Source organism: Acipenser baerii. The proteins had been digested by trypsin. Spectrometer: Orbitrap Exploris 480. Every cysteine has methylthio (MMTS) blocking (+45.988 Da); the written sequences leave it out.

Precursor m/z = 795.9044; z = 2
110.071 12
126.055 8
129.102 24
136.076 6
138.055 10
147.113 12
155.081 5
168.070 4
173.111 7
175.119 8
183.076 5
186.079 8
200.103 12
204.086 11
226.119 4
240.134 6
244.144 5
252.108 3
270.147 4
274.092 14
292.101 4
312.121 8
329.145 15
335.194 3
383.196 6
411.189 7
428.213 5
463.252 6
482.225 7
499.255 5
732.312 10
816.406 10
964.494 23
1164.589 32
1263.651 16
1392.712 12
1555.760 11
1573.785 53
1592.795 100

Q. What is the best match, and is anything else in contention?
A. QAEVAQSTEALQSTK
ID confidence: very high, 99%

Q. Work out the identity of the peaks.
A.
y1-H2O: 129.102
y1: 147.113
b2-NH3: 183.076
b2: 200.103
b3-NH3: 312.121
b3: 329.145
y3: 335.194
b4-NH3: 411.189
b4: 428.213
y4: 463.252
b5-NH3: 482.225
b5: 499.255
y9: 964.494

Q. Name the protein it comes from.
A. Keratin type IE (krt14, Q7SYG0), residues 292 to 306; the same sequence is also encoded elsewhere (other genes: 1).

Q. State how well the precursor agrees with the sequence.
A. The m/z calculates to 795.9021, so the error is +2.9 ppm.